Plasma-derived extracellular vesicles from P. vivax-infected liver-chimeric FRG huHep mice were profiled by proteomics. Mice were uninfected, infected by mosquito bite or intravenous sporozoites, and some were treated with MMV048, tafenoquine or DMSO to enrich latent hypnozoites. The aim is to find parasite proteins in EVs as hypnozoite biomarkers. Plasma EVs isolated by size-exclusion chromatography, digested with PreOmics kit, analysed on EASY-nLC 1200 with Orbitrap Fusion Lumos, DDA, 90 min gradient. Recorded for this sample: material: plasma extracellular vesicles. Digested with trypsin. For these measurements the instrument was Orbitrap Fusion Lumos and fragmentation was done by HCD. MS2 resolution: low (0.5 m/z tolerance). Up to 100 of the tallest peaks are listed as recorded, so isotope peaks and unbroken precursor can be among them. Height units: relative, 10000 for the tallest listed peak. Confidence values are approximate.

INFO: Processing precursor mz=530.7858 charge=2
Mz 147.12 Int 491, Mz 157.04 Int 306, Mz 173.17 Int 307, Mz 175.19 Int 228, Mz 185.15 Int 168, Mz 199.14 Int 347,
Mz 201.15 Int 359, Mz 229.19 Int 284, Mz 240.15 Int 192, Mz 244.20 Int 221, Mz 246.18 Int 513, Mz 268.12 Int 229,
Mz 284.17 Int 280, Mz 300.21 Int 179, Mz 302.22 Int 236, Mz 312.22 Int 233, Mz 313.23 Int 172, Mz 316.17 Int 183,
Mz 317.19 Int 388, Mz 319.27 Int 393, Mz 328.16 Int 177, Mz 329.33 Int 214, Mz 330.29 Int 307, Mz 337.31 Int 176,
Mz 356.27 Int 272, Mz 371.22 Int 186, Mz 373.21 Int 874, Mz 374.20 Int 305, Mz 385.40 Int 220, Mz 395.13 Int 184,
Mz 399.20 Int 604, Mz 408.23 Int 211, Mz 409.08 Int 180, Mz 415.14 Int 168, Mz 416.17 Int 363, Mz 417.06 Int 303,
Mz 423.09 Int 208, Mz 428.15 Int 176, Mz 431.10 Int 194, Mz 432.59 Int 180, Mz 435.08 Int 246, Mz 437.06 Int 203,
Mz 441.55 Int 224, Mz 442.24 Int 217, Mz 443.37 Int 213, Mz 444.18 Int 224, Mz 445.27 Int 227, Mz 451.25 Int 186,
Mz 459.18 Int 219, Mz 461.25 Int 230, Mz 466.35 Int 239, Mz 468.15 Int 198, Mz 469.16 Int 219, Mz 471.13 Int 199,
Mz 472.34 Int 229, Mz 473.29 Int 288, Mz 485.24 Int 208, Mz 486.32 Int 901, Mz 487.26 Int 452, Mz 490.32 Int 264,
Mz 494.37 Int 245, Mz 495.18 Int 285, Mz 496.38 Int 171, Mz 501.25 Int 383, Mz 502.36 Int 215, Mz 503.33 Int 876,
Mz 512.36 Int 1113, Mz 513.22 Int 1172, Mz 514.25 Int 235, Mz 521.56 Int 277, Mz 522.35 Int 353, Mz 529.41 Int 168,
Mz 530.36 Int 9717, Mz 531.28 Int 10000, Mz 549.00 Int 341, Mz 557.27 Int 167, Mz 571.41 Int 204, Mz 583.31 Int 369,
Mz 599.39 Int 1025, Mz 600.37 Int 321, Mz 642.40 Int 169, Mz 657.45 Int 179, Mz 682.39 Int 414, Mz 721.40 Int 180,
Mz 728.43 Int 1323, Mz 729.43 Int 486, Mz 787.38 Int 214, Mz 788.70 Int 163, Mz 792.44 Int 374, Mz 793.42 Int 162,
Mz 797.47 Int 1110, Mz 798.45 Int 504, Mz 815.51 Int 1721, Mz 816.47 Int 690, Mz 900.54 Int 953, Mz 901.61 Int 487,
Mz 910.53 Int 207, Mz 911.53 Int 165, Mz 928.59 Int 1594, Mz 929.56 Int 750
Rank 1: RSELLESLN [almost certain]
Monoisotopic mass: 1059.5560 Da; Error: +1.0 ppm; Matched intensity: 23%; Bonds covered: 7 of 8; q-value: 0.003; Cleavage: one end was not made by the enzyme; Residues the ladder does not order: R1-S2
Annotation:
* 229.19 = y2-NH3
* 244.20 = b2
* 246.18 = y2
* 316.17 = y3-NH3
* 373.21 = b3
* 374.20 = b3 iso1
* 445.27 = y4-NH3
* 486.32 = b4
* 599.39 = b5
* 600.37 = b5 iso1
* 728.43 = b6
* 729.43 = b6 iso1
* 797.47 = b7-H2O
* 815.51 = b7
* 816.47 = b7 iso1
* 910.53 = b8-H2O
* 928.59 = b8
* 929.56 = b8 iso1